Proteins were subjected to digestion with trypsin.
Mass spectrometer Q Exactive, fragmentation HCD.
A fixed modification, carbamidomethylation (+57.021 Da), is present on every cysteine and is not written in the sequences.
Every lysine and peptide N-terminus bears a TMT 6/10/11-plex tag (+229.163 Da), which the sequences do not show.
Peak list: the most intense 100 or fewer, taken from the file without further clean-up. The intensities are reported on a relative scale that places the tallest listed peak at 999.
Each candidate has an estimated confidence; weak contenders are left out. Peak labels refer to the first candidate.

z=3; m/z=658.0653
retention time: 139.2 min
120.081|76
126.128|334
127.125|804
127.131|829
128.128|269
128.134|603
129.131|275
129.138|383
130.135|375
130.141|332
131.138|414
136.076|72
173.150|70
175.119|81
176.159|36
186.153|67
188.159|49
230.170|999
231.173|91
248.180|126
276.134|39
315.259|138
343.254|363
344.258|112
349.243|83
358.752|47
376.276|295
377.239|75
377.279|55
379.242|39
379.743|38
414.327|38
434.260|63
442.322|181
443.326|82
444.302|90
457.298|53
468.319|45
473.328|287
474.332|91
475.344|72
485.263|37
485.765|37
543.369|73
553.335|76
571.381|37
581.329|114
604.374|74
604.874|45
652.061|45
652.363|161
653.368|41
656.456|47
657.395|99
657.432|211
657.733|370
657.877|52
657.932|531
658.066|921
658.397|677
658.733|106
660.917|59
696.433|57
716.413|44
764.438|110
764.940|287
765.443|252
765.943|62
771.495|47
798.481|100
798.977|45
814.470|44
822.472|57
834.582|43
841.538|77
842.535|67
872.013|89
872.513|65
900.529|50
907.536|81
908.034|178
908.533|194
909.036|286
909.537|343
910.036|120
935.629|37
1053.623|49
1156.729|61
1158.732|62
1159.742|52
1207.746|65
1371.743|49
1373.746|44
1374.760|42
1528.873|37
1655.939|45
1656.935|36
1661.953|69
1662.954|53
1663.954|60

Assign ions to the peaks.
| m/z | ion |
|---|---|
| 120.08 | immonium F |
| 126.13 | tag reporter |
| 127.13 | tag reporter |
| 127.13 | tag reporter |
| 128.13 | tag reporter |
| 128.13 | tag reporter |
| 129.13 | tag reporter |
| 129.14 | tag reporter |
| 130.14 | tag reporter |
| 130.14 | tag reporter |
| 131.14 | tag reporter |
| 230.17 | intact tag |
| 231.17 | intact tag M+1 |
| 276.13 | internal GFA |
| 349.24 | a1 |
| 376.28 | y1 |
| 377.24 | b1 |
| 377.28 | y1 M+1 |
| 434.26 | b2 |
| 468.32 | y4++ |
| 553.34 | a3 |
| 581.33 | b3 |
| 604.37 | y7++ |
| 604.87 | y7++ M+1 |
| 652.06 | parent-H2O+++ |
| 652.36 | b4 |
| 653.37 | b4 M+1 |
| 658.07 | parent+++ |
| 658.40 | parent+++ M+1 |
| 658.73 | parent+++ M+2 |
| 660.92 | y8++ |
| 696.43 | y9++ |
| 798.48 | y11++ |
| 798.98 | y11++ M+1 |
| 822.47 | b6 |
| 834.58 | y3 |
| 935.63 | y4 |
| 1207.75 | y7 |

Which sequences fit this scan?
FGFAIGSQTTKK
Est. probability: 0.99

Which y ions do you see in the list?
y1, y3, y4, y7, y8, y9 and y11.

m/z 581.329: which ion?
It is b3 at m/z 581.329: the first 3 residues (FGF), charge 1+.

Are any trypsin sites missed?
Cleavage did not occur after K11; the total is 1.

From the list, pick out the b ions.
b1, b2, b3, b4 and b6.